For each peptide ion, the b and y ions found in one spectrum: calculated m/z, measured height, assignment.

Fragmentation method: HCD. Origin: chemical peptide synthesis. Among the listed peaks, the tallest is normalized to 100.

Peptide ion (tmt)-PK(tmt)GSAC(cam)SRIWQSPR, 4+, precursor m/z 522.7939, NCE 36
<mz>175.119</mz><i>75.0</i> y1
<mz>272.172</mz><i>50.0</i> y2
<mz>359.204</mz><i>25.0</i> y3
<mz>414.771</mz><i>25.0</i> b4 2+
<mz>434.917</mz><i>75.0</i> b8 3+
<mz>450.289</mz><i>50.0</i> b5 2+
<mz>487.262</mz><i>75.0</i> y4
<mz>515.283</mz><i>75.0</i> y8 2+
<mz>530.305</mz><i>50.0</i> b6 2+
<mz>573.821</mz><i>25.0</i> b7 2+
<mz>577.324</mz><i>75.0</i> b11 3+
<mz>606.335</mz><i>100.0</i> b12 3+
<mz>638.686</mz><i>75.0</i> b13 3+
<mz>673.342</mz><i>100.0</i> y5
<mz>674.333</mz><i>50.0</i> y11 2+
<mz>786.426</mz><i>50.0</i> y6

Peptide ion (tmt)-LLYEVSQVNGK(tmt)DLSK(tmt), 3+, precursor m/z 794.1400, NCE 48
<mz>343.254</mz><i>100.0</i> b1
<mz>376.276</mz><i>21.0</i> y1
<mz>456.338</mz><i>57.0</i> b2
<mz>463.308</mz><i>16.0</i> y2
<mz>553.353</mz><i>9.0</i> y6 2+
<mz>576.392</mz><i>15.0</i> y3
<mz>619.402</mz><i>25.0</i> b3
<mz>691.419</mz><i>5.0</i> y4
<mz>748.444</mz><i>35.0</i> b4
<mz>847.513</mz><i>7.0</i> b5
<mz>934.545</mz><i>4.0</i> b6
<mz>1062.603</mz><i>3.0</i> b7
<mz>1105.698</mz><i>2.0</i> y6

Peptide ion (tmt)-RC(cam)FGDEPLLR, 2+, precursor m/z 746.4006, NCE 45
<mz>175.119</mz><i>100.0</i> y1
<mz>288.203</mz><i>12.0</i> y2
<mz>386.271</mz><i>12.0</i> b1
<mz>401.287</mz><i>3.0</i> y3
<mz>433.213</mz><i>82.0</i> b5 2+
<mz>497.734</mz><i>13.0</i> b6 2+
<mz>498.340</mz><i>57.0</i> y4
<mz>546.261</mz><i>14.0</i> b7 2+
<mz>602.803</mz><i>2.0</i> b8 2+
<mz>627.382</mz><i>27.0</i> y5
<mz>659.345</mz><i>3.0</i> b9 2+
<mz>750.392</mz><i>8.0</i> b4
<mz>799.431</mz><i>4.0</i> y7
<mz>865.419</mz><i>51.0</i> b5
<mz>946.499</mz><i>3.0</i> y8
<mz>994.461</mz><i>9.0</i> b6
<mz>1106.530</mz><i>5.0</i> y9
<mz>1204.598</mz><i>2.0</i> b8

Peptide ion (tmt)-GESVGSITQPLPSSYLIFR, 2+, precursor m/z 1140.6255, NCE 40
<mz>175.119</mz><i>48.0</i> y1
<mz>287.192</mz><i>24.0</i> b1
<mz>322.187</mz><i>14.0</i> y2
<mz>416.234</mz><i>63.0</i> b2
<mz>435.271</mz><i>8.0</i> y3
<mz>503.266</mz><i>88.0</i> b3
<mz>548.355</mz><i>9.0</i> y4
<mz>602.335</mz><i>46.0</i> b4
<mz>659.356</mz><i>47.0</i> b5
<mz>711.419</mz><i>9.0</i> y5
<mz>746.388</mz><i>94.0</i> b6
<mz>798.451</mz><i>10.0</i> y6
<mz>859.472</mz><i>39.0</i> b7
<mz>885.483</mz><i>8.0</i> y7
<mz>960.520</mz><i>42.0</i> b8
<mz>982.536</mz><i>63.0</i> y8
<mz>1088.578</mz><i>62.0</i> b9
<mz>1095.620</mz><i>11.0</i> y9
<mz>1185.631</mz><i>6.0</i> b10
<mz>1192.672</mz><i>100.0</i> y10
<mz>1298.715</mz><i>17.0</i> b11
<mz>1320.731</mz><i>16.0</i> y11
<mz>1421.779</mz><i>44.0</i> y12
<mz>1534.863</mz><i>13.0</i> y13
<mz>1621.895</mz><i>12.0</i> y14
<mz>1678.916</mz><i>38.0</i> y15
<mz>1777.985</mz><i>8.0</i> y16
<mz>1865.017</mz><i>12.0</i> y17

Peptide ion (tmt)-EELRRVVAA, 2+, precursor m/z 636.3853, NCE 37
<mz>161.092</mz><i>14.0</i> y2
<mz>260.160</mz><i>3.0</i> y3
<mz>359.213</mz><i>38.0</i> b1
<mz>379.224</mz><i>6.0</i> b4 2+
<mz>392.761</mz><i>24.0</i> y7 2+
<mz>457.274</mz><i>100.0</i> b5 2+
<mz>488.255</mz><i>59.0</i> b2
<mz>506.809</mz><i>14.0</i> b6 2+
<mz>515.330</mz><i>39.0</i> y5
<mz>556.343</mz><i>42.0</i> b7 2+
<mz>591.861</mz><i>61.0</i> b8 2+
<mz>671.431</mz><i>8.0</i> y6
<mz>757.441</mz><i>13.0</i> b4
<mz>784.515</mz><i>27.0</i> y7
<mz>913.542</mz><i>13.0</i> b5

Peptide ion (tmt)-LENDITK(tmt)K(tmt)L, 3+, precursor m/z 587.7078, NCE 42
<mz>343.254</mz><i>47.0</i> b1
<mz>423.812</mz><i>9.0</i> y3 2+
<mz>472.297</mz><i>38.0</i> b2
<mz>474.336</mz><i>25.0</i> y4 2+
<mz>489.360</mz><i>29.0</i> y2
<mz>530.878</mz><i>75.0</i> y5 2+
<mz>586.340</mz><i>16.0</i> b3
<mz>636.882</mz><i>11.0</i> b7 2+
<mz>645.413</mz><i>20.0</i> y7 2+
<mz>701.367</mz><i>100.0</i> b4
<mz>709.935</mz><i>30.0</i> y8 2+
<mz>814.451</mz><i>17.0</i> b5
<mz>846.618</mz><i>7.0</i> y3
<mz>915.498</mz><i>10.0</i> b6
<mz>947.665</mz><i>12.0</i> y4
<mz>1175.776</mz><i>3.0</i> y6

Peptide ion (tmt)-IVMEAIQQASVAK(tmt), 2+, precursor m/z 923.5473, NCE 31
<mz>343.254</mz><i>97.0</i> b1
<mz>376.276</mz><i>76.0</i> y1
<mz>442.323</mz><i>81.0</i> b2
<mz>447.313</mz><i>85.0</i> y2
<mz>546.381</mz><i>29.0</i> y3
<mz>573.363</mz><i>49.0</i> b3
<mz>633.413</mz><i>59.0</i> y4
<mz>702.406</mz><i>83.0</i> b4
<mz>704.450</mz><i>61.0</i> y5
<mz>773.443</mz><i>100.0</i> b5
<mz>832.509</mz><i>53.0</i> y6
<mz>886.527</mz><i>95.0</i> b6
<mz>960.568</mz><i>83.0</i> y7
<mz>1014.586</mz><i>51.0</i> b7
<mz>1073.652</mz><i>41.0</i> y8
<mz>1142.644</mz><i>35.0</i> b8
<mz>1144.689</mz><i>47.0</i> y9
<mz>1213.681</mz><i>34.0</i> b9
<mz>1273.731</mz><i>32.0</i> y10
<mz>1300.713</mz><i>20.0</i> b10
<mz>1399.782</mz><i>7.0</i> b11
<mz>1404.772</mz><i>45.0</i> y11
<mz>1470.819</mz><i>18.0</i> b12
<mz>1503.840</mz><i>45.0</i> y12

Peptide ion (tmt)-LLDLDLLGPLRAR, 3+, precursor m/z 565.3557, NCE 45
<mz>175.119</mz><i>75.0</i> y1
<mz>246.156</mz><i>12.0</i> y2
<mz>335.211</mz><i>15.0</i> y6 2+
<mz>343.254</mz><i>39.0</i> b1
<mz>391.753</mz><i>13.0</i> y7 2+
<mz>448.295</mz><i>38.0</i> y8 2+
<mz>456.338</mz><i>16.0</i> b2
<mz>562.351</mz><i>12.0</i> y10 2+
<mz>571.365</mz><i>85.0</i> b3
<mz>669.415</mz><i>15.0</i> y6
<mz>684.449</mz><i>12.0</i> b4
<mz>782.500</mz><i>11.0</i> y7
<mz>799.476</mz><i>100.0</i> b5
<mz>912.560</mz><i>14.0</i> b6

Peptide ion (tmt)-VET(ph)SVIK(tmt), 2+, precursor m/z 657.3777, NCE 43
<mz>329.239</mz><i>60.0</i> b1
<mz>376.276</mz><i>100.0</i> y1
<mz>458.281</mz><i>43.0</i> b2
<mz>489.360</mz><i>55.0</i> y2
<mz>588.428</mz><i>14.0</i> y3
<mz>675.460</mz><i>28.0</i> y4

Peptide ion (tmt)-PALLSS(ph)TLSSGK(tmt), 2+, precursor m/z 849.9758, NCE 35
<mz>376.276</mz><i>66.0</i> y1
<mz>398.260</mz><i>67.0</i> b2
<mz>433.297</mz><i>23.0</i> y2
<mz>511.344</mz><i>76.0</i> b3
<mz>520.329</mz><i>21.0</i> y3
<mz>607.361</mz><i>26.0</i> y4
<mz>624.428</mz><i>52.0</i> b4
<mz>711.460</mz><i>17.0</i> b5
<mz>720.445</mz><i>16.0</i> y5
<mz>821.493</mz><i>100.0</i> y6

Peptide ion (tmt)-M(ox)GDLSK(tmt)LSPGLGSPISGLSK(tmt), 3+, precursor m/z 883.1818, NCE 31
<mz>376.276</mz><i>54.0</i> y1
<mz>377.206</mz><i>11.0</i> b1
<mz>463.308</mz><i>29.0</i> y2
<mz>465.795</mz><i>17.0</i> y7 2+
<mz>549.254</mz><i>24.0</i> b3
<mz>553.818</mz><i>8.0</i> b6 2+
<mz>576.392</mz><i>8.0</i> y3
<mz>610.360</mz><i>29.0</i> b7 2+
<mz>633.413</mz><i>28.0</i> y4
<mz>653.876</mz><i>90.0</i> b8 2+
<mz>671.401</mz><i>58.0</i> y12 2+
<mz>714.917</mz><i>7.0</i> y13 2+
<mz>720.445</mz><i>51.0</i> y5
<mz>730.913</mz><i>11.0</i> b10 2+
<mz>749.370</mz><i>4.0</i> b5
<mz>787.455</mz><i>40.0</i> b11 2+
<mz>815.966</mz><i>28.0</i> b12 2+
<mz>833.529</mz><i>6.0</i> y6
<mz>859.482</mz><i>84.0</i> b13 2+
<mz>930.582</mz><i>100.0</i> y7
<mz>950.088</mz><i>13.0</i> y15 2+
<mz>964.550</mz><i>26.0</i> b15 2+
<mz>993.604</mz><i>10.0</i> y16 2+
<mz>1008.066</mz><i>15.0</i> b16 2+
<mz>1017.614</mz><i>21.0</i> y8
<mz>1036.577</mz><i>12.0</i> b17 2+
<mz>1050.146</mz><i>57.0</i> y17 2+
<mz>1074.636</mz><i>50.0</i> y9
<mz>1093.119</mz><i>11.0</i> b18 2+
<mz>1136.170</mz><i>27.0</i> y19 2+
<mz>1136.635</mz><i>20.0</i> b19 2+
<mz>1187.720</mz><i>8.0</i> y10
<mz>1306.744</mz><i>19.0</i> b8
<mz>1341.794</mz><i>73.0</i> y12
<mz>1428.826</mz><i>27.0</i> y13
<mz>1541.910</mz><i>7.0</i> y14

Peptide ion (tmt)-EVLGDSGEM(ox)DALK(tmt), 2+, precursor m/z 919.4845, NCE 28
<mz>359.213</mz><i>55.6</i> b1
<mz>376.276</mz><i>66.7</i> y1
<mz>458.281</mz><i>55.6</i> b2
<mz>489.360</mz><i>11.1</i> y2
<mz>560.397</mz><i>100.0</i> y3
<mz>571.365</mz><i>55.6</i> b3
<mz>628.387</mz><i>11.1</i> b4
<mz>743.414</mz><i>88.9</i> b5
<mz>830.446</mz><i>11.1</i> b6
<mz>1095.555</mz><i>22.2</i> y8

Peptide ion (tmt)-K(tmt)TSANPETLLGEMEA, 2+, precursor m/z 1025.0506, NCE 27
<mz>219.098</mz><i>3.0</i> y2
<mz>350.138</mz><i>7.0</i> y3
<mz>587.428</mz><i>7.0</i> b1
<mz>593.845</mz><i>12.0</i> b7 2+
<mz>644.369</mz><i>35.0</i> b8 2+
<mz>649.286</mz><i>7.0</i> y6
<mz>700.911</mz><i>63.0</i> b9 2+
<mz>757.453</mz><i>61.0</i> b10 2+
<mz>785.964</mz><i>30.0</i> b11 2+
<mz>846.545</mz><i>4.0</i> b4
<mz>850.485</mz><i>100.0</i> b12 2+
<mz>916.005</mz><i>34.0</i> b13 2+
<mz>960.588</mz><i>28.0</i> b5
<mz>980.527</mz><i>77.0</i> b14 2+
<mz>1186.683</mz><i>7.0</i> b7
<mz>1287.731</mz><i>5.0</i> b8
<mz>1400.815</mz><i>7.0</i> b9
<mz>1513.899</mz><i>6.0</i> b10

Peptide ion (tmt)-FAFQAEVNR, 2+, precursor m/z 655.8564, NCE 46
<mz>175.119</mz><i>96.0</i> y1
<mz>289.162</mz><i>17.0</i> y2
<mz>377.239</mz><i>80.0</i> b1
<mz>388.230</mz><i>29.0</i> y3
<mz>448.276</mz><i>100.0</i> b2
<mz>588.310</mz><i>10.0</i> y5
<mz>595.344</mz><i>78.0</i> b3
<mz>723.403</mz><i>60.0</i> b4
<mz>794.440</mz><i>20.0</i> b5
<mz>863.437</mz><i>11.0</i> y7
<mz>923.482</mz><i>10.0</i> b6
<mz>934.474</mz><i>10.0</i> y8